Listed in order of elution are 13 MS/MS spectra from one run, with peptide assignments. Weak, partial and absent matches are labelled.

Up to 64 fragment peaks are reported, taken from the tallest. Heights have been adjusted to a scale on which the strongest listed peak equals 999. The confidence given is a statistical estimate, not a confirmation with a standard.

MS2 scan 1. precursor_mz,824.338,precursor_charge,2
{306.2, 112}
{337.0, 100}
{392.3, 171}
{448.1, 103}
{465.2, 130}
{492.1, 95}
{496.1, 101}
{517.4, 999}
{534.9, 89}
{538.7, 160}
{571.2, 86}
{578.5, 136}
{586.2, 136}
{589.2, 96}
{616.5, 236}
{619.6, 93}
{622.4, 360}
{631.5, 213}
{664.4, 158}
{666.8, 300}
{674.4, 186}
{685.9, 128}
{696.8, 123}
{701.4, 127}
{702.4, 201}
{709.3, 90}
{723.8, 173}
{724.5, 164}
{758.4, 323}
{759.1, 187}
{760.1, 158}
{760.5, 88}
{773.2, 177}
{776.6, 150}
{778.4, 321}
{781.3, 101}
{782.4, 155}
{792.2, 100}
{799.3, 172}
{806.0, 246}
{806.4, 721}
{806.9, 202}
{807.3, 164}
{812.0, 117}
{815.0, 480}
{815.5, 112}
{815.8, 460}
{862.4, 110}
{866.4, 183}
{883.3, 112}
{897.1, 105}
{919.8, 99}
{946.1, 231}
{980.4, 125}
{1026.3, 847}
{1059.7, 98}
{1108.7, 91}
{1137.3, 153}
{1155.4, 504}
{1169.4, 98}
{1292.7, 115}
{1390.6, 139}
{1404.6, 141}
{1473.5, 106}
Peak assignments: 866.4 -> y8, 1026.3 -> y9 +C(cam), 1155.4 -> y10 +E, 578.5 -> y10++, 1292.7 -> y11 +H, 622.4 -> b5, 782.4 -> b6 +C(cam), 1473.5 -> b13, 465.2 -> a4, 815.0 -> parent-H2O++
Interpretation: LNQHEC(cam)C(cam)SAC(cam)AAAR
How sure: 99%
Modified residues: carbamidomethylation on C6, carbamidomethylation on C7 and carbamidomethylation on C10; Neutral mass: 1646.661 Da

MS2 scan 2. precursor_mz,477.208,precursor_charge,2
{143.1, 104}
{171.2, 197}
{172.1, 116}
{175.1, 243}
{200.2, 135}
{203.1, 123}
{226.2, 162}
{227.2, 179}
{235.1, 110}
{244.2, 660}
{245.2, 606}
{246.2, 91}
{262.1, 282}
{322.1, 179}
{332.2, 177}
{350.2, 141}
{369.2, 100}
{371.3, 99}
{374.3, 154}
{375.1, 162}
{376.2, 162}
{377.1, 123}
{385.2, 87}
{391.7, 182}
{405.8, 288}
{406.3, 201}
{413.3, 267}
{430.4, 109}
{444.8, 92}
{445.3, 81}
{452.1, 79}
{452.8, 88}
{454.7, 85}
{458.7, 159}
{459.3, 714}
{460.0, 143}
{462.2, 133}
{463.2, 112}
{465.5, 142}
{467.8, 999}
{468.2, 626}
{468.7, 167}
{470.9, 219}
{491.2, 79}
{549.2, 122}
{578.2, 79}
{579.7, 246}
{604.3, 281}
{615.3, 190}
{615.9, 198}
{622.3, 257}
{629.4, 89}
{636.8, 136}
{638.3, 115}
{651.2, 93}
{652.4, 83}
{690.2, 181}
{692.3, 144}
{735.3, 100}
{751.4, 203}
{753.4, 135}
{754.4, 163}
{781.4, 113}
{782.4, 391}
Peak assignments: 262.1 -> y2 +SR, 491.2 -> y4 +ND, 638.3 -> y5 +M(ox), 751.4 -> y6 +I, 203.1 -> b2 +MA, 692.3 -> b6, 244.2 -> y2-H2O, 445.3 -> b4-H2O, 175.1 -> y1 or a2, 467.8 -> parent-H2O++
Interpretation: MAIM(ox)NDSR
How sure: 60%
Not ruled out: M(ox)AIMNDSR (35%)
Neutral mass: 952.401 Da

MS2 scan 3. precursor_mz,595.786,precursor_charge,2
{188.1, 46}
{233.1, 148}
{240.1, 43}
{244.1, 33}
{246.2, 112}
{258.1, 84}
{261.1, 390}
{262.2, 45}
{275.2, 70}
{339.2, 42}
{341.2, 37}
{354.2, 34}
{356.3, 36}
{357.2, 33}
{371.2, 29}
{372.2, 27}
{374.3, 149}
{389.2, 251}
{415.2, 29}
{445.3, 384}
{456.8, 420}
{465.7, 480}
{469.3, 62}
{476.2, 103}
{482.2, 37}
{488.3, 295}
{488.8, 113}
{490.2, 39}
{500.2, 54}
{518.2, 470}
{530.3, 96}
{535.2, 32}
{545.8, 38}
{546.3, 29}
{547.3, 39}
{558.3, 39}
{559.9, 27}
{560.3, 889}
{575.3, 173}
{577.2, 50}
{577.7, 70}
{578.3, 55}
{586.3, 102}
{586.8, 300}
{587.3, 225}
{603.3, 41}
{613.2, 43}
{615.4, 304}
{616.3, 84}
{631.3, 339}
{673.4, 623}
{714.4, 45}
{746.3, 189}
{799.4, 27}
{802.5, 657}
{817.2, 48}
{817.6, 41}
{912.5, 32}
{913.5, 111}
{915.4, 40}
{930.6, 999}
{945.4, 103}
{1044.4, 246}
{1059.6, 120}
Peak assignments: 246.2 -> y2 +VK, 374.3 -> y3 +Q, 445.3 -> y4 +A, 560.3 -> y5 +D, 673.4 -> y6 +I, 802.5 -> y7 +E, 930.6 -> y8 +Q, 465.7 -> y8++, 1059.6 -> y9 +E, 530.3 -> y9++, 261.1 -> b2 +ME, 389.2 -> b3 +Q, 518.2 -> b4 +E, 631.3 -> b5 +I, 746.3 -> b6 +D, 817.2 -> b7 +A, 945.4 -> b8 +Q, 1044.4 -> b9 +V, 356.3 -> y3-H2O, 912.5 -> y8-H2O, 913.5 -> y8-NH3, 244.1 -> b2-NH3, 371.2 -> b3-H2O, 500.2 -> b4-H2O, 613.2 -> b5-H2O, 799.4 -> b7-H2O, 233.1 -> a2, 490.2 -> a4, 603.3 -> a5, 586.8 -> parent-H2O++
Interpretation: MEQEIDAQVK
How sure: 99%
Modified residues: none; Neutral mass: 1189.557 Da

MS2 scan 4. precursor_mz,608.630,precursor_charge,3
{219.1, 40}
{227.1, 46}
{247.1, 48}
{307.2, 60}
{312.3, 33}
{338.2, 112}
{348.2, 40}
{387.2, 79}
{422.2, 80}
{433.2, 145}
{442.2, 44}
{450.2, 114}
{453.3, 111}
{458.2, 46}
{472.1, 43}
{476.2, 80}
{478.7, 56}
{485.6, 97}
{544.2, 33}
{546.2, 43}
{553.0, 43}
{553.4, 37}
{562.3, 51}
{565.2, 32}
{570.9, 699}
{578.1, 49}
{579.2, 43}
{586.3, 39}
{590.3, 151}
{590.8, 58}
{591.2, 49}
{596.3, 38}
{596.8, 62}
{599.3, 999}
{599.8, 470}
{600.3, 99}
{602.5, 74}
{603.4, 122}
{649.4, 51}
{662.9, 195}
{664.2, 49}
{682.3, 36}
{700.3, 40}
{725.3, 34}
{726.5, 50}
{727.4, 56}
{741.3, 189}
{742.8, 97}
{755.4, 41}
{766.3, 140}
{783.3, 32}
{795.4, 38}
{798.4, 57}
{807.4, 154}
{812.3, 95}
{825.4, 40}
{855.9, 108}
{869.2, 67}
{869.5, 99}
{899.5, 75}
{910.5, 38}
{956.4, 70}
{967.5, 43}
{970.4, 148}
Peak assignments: 562.3 -> y4, 649.4 -> y5 +S, 899.5 -> y7 +SY, 450.2 -> y7++, 338.2 -> y8+++ +I, 662.9 -> y12++, 742.8 -> y13++ +C(cam), 807.4 -> y14++ +E, 855.9 -> y15++ +P, 570.9 -> y15+++, 755.4 -> b7, 700.3 -> b13++, 825.4 -> b15++ +IH, 812.3 -> y6 or b8
Interpretation: IPEC(cam)PASGISYSHIHR
How sure: 99%
Modified residues: carbamidomethylation on C4; Neutral mass: 1822.868 Da

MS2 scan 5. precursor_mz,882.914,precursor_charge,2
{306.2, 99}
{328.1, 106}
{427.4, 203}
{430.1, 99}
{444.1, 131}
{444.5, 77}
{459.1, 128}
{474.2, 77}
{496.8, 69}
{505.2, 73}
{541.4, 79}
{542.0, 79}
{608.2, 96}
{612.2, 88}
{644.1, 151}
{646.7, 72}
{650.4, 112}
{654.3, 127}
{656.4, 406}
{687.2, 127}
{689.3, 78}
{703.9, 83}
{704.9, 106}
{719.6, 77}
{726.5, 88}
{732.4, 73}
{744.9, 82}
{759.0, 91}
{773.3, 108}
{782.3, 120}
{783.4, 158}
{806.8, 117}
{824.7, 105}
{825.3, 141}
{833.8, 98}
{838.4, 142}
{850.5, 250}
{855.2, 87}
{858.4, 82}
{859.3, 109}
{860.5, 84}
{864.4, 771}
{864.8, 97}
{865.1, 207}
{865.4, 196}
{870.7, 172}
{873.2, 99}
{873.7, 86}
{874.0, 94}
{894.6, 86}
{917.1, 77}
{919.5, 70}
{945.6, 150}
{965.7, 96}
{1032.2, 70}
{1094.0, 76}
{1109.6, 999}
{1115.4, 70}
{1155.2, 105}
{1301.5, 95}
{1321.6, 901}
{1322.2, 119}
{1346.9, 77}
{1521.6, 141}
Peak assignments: 608.2 -> y5, 1109.6 -> y10, 1321.6 -> y12 +PD, 1521.6 -> y14 +SL, 825.3 -> y15++ +K, 444.1 -> b4, 541.4 -> b5 +P, 656.4 -> b6 +D, 427.4 -> b4-NH3
Interpretation: DKSLPDPSTTDNAEFK
How sure: 90%
Modified residues: none; Neutral mass: 1763.813 Da

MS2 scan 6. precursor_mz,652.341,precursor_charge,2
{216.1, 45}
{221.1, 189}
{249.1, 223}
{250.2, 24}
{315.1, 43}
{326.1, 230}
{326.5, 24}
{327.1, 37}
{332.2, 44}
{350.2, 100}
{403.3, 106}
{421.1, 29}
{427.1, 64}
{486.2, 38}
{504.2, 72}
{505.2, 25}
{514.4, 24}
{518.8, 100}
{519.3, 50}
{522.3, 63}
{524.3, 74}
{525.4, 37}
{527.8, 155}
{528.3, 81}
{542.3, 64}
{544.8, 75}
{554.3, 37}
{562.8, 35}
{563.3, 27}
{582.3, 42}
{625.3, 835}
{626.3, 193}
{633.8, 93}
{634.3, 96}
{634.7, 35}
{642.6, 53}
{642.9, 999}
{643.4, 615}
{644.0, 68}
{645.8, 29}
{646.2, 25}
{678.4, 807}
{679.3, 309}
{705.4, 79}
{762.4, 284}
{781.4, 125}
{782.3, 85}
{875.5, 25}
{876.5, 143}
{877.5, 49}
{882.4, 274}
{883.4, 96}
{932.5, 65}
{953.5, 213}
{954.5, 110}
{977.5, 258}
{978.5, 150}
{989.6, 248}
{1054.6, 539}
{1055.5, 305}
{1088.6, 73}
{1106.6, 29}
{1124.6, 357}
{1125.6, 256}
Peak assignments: 705.4 -> y6, 762.4 -> y7 +G, 875.5 -> y8 +I, 932.5 -> y9 +G, 989.6 -> y10 +G, 1088.6 -> y11 +V, 544.8 -> y11++, 216.1 -> b2 +NT, 315.1 -> b3 +V, 542.3 -> b6 +GGI, 524.3 -> b6-H2O, 582.3 -> b7-NH3, 642.9 -> parent-H2O++
Interpretation: NTVGGIGGTC(cam)VLR
How sure: 90%
Modified residues: carbamidomethylation on C10; Neutral mass: 1302.667 Da

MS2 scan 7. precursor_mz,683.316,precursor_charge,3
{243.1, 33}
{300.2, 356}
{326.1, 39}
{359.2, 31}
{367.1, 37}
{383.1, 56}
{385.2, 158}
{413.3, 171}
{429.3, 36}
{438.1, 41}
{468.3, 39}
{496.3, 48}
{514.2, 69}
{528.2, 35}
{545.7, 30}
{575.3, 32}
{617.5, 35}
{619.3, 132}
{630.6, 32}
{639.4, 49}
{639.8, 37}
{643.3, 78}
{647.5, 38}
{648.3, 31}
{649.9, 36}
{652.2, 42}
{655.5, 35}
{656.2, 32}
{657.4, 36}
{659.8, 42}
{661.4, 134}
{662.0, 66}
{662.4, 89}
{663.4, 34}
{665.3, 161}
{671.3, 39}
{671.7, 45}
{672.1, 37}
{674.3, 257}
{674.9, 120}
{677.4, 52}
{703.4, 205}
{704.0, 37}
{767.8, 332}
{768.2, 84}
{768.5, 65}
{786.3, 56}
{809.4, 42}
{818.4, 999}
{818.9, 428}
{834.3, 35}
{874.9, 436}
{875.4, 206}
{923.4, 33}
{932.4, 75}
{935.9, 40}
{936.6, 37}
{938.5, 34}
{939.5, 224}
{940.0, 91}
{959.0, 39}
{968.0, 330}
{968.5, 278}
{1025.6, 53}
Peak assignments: 834.3 -> y7, 703.4 -> y11++, 767.8 -> y12++ +E, 818.4 -> y13++ +T, 874.9 -> y14++ +I, 939.5 -> y15++ +E, 968.0 -> y16++ +G, 300.2 -> b3 +IGE, 413.3 -> b4 +I, 514.2 -> b5 +T, 643.3 -> b6 +E, 496.3 -> b5-H2O, 385.2 -> a4
Interpretation: IGEITENM(ox)FYTAPM(ox)KDR
How sure: 99%
Modified residues: oxidation on M8 and oxidation on M14; Neutral mass: 2046.926 Da

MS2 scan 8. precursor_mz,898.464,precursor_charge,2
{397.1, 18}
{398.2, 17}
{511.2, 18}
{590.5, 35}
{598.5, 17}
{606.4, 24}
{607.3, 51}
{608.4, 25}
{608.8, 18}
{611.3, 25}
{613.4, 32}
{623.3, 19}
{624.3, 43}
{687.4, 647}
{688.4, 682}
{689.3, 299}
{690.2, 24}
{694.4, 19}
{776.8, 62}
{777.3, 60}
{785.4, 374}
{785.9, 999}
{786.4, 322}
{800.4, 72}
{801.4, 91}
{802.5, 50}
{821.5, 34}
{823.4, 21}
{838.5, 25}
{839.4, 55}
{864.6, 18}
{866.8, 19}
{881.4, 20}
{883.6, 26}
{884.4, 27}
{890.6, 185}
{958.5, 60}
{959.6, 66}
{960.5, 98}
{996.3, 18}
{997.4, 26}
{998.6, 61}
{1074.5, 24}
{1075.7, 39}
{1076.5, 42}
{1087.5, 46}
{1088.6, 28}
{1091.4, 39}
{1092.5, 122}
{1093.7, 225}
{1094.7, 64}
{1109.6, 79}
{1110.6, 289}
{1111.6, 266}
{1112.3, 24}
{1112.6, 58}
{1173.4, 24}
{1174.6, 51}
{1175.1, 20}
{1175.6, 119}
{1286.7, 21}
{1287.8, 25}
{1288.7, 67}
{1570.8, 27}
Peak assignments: 687.4 -> y6, 800.4 -> y7 +L, 958.5 -> y9 +GT, 1173.4 -> y11 +SQ, 1286.7 -> y12 +L, 785.4 -> y15++ +PGQ, 623.3 -> b6, 838.5 -> b8 +SQ, 1109.6 -> b11 +GTL, 883.6 -> y8-H2O, 884.4 -> y8-NH3, 606.4 -> b6-NH3, 821.5 -> b8-NH3, 1092.5 -> b11-NH3
Interpretation: INPGQLSQGTLPGTQER
How sure: 90%
Modified residues: none; Neutral mass: 1794.913 Da

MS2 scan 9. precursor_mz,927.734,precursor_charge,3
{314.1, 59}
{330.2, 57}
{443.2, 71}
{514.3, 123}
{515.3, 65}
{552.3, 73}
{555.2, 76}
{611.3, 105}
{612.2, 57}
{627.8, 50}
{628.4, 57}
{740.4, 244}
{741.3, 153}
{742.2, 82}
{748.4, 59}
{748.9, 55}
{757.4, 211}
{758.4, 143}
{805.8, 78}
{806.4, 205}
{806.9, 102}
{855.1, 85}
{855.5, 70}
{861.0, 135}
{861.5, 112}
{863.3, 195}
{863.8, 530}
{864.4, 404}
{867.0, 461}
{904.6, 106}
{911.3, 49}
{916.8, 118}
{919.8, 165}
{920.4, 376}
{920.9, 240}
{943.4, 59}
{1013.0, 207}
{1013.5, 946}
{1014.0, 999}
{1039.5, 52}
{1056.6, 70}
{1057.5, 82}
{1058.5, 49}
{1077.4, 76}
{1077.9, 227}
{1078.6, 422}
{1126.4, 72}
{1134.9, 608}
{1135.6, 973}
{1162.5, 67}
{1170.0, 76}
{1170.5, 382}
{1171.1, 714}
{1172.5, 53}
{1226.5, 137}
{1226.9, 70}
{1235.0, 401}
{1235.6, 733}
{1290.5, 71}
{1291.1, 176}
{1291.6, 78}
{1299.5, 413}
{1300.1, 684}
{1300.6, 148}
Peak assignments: 552.3 -> y4, 748.4 -> y12++, 805.8 -> y13++ +D, 863.8 -> y14++ +D, 919.8 -> y15++ +L, 1013.0 -> y16++ +W, 1077.9 -> y17++ +E, 1134.9 -> y18++ +N, 1170.0 -> y19++ +A, 1299.5 -> y21++ +EE, 314.1 -> b3 +ALE, 443.2 -> b4 +E, 514.3 -> b5 +A, 628.4 -> b6 +N, 757.4 -> b7 +E, 943.4 -> b8 +W, 1056.6 -> b9 +L, 611.3 -> b6-NH3, 740.4 -> b7-NH3, 1039.5 -> b9-NH3, 741.3 -> b7-NH3 isotope
Interpretation: ALEEANEWLDDNQEAEKEDFEEK
How sure: 99%
Modified residues: none; Neutral mass: 2780.180 Da

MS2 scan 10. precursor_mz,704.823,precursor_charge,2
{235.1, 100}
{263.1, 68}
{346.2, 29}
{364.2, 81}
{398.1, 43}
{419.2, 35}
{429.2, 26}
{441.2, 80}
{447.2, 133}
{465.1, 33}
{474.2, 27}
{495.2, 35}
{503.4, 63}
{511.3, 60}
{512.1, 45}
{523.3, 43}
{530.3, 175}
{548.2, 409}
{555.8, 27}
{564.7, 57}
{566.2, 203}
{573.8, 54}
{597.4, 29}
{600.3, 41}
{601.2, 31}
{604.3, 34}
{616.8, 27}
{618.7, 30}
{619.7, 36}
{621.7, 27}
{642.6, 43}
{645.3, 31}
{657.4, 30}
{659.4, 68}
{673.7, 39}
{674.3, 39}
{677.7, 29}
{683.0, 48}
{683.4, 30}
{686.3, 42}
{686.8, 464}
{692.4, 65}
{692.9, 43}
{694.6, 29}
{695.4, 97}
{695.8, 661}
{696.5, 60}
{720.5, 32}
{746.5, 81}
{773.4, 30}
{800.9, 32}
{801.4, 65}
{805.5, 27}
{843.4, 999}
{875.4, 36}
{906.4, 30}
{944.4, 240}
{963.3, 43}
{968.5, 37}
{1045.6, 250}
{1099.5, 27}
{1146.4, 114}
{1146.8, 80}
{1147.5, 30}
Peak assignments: 441.2 -> y3 +MYK, 746.5 -> y6 +TGF, 843.4 -> y7 +P, 944.4 -> y8 +T, 1045.6 -> y9 +T, 1146.4 -> y10 +T, 263.1 -> b2 +DF, 364.2 -> b3 +T, 465.1 -> b4 +T, 566.2 -> b5 +T, 968.5 -> b9, 1099.5 -> b10 +M, 346.2 -> b3-H2O, 447.2 -> b4-H2O, 548.2 -> b5-H2O, 235.1 -> a2, 695.8 -> parent-H2O++
Interpretation: DFTTTPTGFMYK
How sure: 99%
Modified residues: none; Neutral mass: 1407.631 Da

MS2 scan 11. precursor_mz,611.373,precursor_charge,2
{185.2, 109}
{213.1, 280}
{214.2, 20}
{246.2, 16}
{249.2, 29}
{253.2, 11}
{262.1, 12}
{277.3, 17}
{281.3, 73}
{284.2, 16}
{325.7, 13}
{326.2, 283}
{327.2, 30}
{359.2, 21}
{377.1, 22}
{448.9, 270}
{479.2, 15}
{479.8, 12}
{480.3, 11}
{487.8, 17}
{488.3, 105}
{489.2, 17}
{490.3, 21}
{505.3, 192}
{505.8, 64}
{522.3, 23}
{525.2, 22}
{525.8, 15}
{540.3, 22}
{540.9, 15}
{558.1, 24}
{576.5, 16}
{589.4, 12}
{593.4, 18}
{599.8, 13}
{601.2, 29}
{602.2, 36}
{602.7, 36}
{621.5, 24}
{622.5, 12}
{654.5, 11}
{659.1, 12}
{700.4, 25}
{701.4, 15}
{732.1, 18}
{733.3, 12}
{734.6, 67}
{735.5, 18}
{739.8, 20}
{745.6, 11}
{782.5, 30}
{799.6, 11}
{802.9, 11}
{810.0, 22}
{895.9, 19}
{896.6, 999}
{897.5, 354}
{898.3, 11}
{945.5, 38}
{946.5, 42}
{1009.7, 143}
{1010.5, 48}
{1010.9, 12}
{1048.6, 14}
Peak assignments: 488.3 -> y4, 601.2 -> y5 +L, 700.4 -> y6 +V, 896.6 -> y8 +PV, 448.9 -> y8++, 1009.7 -> y9 +I, 505.3 -> y9++, 213.1 -> b2 +VI, 326.2 -> b3 +I, 522.3 -> b5 +PV, 621.5 -> b6 +V, 734.6 -> b7 +L, 782.5 -> y7-NH3, 185.2 -> a2, 489.2 -> y4 isotope, 622.5 -> b6 isotope, 701.4 -> y6 isotope, 735.5 -> b7 isotope, 897.5 -> y8 isotope
Interpretation: VIIPVVLPEDK
How sure: 99%
Modified residues: none; Neutral mass: 1220.731 Da

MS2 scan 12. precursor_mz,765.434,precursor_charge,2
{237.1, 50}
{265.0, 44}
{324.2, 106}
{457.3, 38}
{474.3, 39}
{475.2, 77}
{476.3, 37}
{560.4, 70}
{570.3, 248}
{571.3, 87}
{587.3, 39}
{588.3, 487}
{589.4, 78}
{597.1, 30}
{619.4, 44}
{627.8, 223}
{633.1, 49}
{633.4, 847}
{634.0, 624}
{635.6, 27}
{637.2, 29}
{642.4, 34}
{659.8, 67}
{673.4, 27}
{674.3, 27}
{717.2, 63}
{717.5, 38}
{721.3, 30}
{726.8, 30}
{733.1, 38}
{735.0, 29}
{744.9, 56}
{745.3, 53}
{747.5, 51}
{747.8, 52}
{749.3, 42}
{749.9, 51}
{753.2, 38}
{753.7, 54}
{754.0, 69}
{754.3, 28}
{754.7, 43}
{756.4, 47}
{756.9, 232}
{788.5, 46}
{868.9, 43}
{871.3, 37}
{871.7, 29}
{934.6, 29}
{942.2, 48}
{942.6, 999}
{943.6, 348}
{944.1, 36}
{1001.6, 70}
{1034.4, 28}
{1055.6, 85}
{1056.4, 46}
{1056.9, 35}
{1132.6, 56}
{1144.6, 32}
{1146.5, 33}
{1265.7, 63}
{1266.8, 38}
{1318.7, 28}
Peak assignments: 476.3 -> y4, 717.5 -> y6 +LQ, 788.5 -> y7 +A, 942.6 -> y9 +PG, 1055.6 -> y10 +L, 1265.7 -> y12 +PI, 633.4 -> y12++, 265.0 -> b2 +TY, 475.2 -> b4 +PI, 588.3 -> b5 +L, 587.3 -> y5-NH3, 457.3 -> b4-H2O, 570.3 -> b5-H2O, 237.1 -> a2, 756.4 -> parent-H2O++, 571.3 -> b5-H2O isotope, 589.4 -> b5 isotope, 943.6 -> y9 isotope, 1266.8 -> y12 isotope
Interpretation: TYPILPGALQSTLR
How sure: 90%
Modified residues: none; Neutral mass: 1528.853 Da

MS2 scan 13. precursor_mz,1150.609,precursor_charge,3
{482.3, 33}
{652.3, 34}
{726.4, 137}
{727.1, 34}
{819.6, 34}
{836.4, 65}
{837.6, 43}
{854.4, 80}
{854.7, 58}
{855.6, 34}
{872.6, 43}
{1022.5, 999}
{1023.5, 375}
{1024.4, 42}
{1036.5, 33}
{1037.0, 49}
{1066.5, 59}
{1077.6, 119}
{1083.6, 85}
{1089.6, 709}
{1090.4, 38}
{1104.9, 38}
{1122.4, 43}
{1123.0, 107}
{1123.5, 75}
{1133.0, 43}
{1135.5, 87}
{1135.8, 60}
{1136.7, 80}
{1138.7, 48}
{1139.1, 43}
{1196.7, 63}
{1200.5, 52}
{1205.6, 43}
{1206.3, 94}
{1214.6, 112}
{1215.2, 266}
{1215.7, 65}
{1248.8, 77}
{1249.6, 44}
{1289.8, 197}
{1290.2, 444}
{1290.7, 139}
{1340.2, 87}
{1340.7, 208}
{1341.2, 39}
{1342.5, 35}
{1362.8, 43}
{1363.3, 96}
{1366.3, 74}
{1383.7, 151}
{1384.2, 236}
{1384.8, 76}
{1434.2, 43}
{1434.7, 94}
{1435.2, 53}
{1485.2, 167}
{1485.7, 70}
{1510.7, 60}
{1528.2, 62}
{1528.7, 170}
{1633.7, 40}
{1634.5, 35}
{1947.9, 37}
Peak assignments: 726.4 -> y8, 1022.5 -> y11 +PAQ, 1135.5 -> y12 +L, 1248.8 -> y13 +L, 1434.7 -> y15 +SV, 1290.2 -> y26++, 1340.2 -> y27++ +T, 1383.7 -> y28++ +S, 1434.2 -> y29++ +T, 1485.2 -> y30++ +T, 1528.7 -> y31++ +S, 1089.6 -> y33+++ +PL, 482.3 -> b5, 1215.2 -> b24++, 1362.8 -> b27++ +PAQ, 836.4 -> y9-H2O, 1205.6 -> b24-H2O++, 1083.6 -> y33-H2O+++ or y33-NH3+++, 837.6 -> y9-H2O isotope, 1023.5 -> y11 isotope
Interpretation: ALPLSTTSTPSGTLLSTSHYSVLLPAQPATGGAPR
How sure: 90%
Modified residues: none; Neutral mass: 3448.805 Da

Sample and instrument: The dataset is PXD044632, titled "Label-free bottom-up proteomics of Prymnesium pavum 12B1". The sample originates from Prymnesium parvum. The sample: strain: 12B1; material: lyophilized cell pellet; extract: tryptic peptides (urea/SDS lysate). Enzymatic digestion was performed using trypsin. Instrument: Orbitrap Fusion, CID. Low-resolution MS/MS; allow 0.5 m/z on fragment masses.